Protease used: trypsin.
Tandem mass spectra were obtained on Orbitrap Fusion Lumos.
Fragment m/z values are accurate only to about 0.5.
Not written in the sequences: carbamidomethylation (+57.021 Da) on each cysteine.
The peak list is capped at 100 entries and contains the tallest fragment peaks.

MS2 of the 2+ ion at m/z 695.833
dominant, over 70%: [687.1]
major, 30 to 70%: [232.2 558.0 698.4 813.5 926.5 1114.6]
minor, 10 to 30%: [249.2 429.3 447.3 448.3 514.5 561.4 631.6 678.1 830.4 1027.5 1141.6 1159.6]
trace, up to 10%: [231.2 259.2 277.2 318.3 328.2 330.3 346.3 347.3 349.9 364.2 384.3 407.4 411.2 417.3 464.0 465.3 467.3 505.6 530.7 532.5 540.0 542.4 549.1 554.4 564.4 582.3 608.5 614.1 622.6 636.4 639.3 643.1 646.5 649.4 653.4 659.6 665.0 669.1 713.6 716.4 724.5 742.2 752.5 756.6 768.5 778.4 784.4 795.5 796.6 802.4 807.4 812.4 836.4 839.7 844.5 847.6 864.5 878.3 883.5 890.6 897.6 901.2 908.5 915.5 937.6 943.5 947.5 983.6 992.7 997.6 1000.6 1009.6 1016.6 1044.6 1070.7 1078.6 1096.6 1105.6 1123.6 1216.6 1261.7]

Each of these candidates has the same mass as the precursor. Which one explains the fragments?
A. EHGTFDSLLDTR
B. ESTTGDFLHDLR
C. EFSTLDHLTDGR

Candidate C: EFSTLDHLTDGR.

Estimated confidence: 99%
Peak annotations: {"y2": 232.2, "a2": 249.2, "b2-H2O": 259.2, "b2": 277.2, "b3-H2O": 346.3, "y6++": 349.9, "b3": 364.2, "b4-H2O": 447.3, "y4": 448.3, "b4": 465.3, "y9++": 514.5, "y10++": 558.0, "y5": 561.4, "y11++": 631.6, "parent-H2O++": 687.1, "y6": 698.4, "y7-H2O": 795.5, "y7-H2O isotope": 796.6, "a7": 802.4, "b7-H2O": 812.4, "y7": 813.5, "b7": 830.4, "y8-H2O": 908.5, "a8": 915.5, "y8": 926.5, "b8": 943.5, "y9-H2O": 1009.6, "a9": 1016.6, "y9": 1027.5, "b9": 1044.6, "y10-H2O": 1096.6, "y10": 1114.6, "b10-H2O": 1141.6, "b10": 1159.6, "b11": 1216.6, "y11": 1261.7}